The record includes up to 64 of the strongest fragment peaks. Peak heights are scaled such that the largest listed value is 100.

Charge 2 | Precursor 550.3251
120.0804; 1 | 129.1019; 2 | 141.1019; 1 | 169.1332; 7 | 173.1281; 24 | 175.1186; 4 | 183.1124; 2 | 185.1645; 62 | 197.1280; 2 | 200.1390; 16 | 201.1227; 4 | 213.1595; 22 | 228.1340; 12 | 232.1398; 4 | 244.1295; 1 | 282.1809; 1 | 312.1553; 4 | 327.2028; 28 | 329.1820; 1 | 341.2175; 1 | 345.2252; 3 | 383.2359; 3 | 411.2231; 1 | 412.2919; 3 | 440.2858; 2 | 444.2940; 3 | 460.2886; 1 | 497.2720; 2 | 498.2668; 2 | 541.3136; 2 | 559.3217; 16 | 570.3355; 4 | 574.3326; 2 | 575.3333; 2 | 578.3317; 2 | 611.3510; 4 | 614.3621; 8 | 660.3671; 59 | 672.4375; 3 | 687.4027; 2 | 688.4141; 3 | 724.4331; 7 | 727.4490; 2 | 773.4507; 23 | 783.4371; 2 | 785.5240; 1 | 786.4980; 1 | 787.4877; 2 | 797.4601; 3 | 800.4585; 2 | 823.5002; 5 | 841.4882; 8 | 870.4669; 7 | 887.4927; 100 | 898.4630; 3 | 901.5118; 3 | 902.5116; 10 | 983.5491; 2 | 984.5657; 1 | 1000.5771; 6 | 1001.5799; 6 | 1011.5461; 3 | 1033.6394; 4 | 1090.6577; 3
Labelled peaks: 129.1019 is y1-H2O | 185.1645 is a2 | 213.1595 is b2 | 541.3136 is precursor-H2O^2 | 574.3326 is y5 | 687.4027 is y6 | 797.4601 is b7 | 870.4669 is y8-NH3 | 887.4927 is y8 | 983.5491 is y9-NH3 | 1000.5771 is y9 | 1001.5799 is y9 13C
Possible peptides:
1. VIEALRDGVK, 75%

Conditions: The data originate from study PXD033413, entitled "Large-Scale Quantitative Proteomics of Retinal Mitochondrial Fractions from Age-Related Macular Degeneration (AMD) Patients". The sample material stems from Homo sapiens. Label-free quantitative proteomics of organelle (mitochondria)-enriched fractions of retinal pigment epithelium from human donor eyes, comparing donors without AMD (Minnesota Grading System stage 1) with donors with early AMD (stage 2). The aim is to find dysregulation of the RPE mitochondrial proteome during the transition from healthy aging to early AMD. Recorded for this sample: material: retinal pigment epithelium, organelle-enriched fraction; clinical group: early AMD (Minnesota Grading System stage 2). Enzyme: trypsin. MS instrument: Orbitrap Fusion Lumos.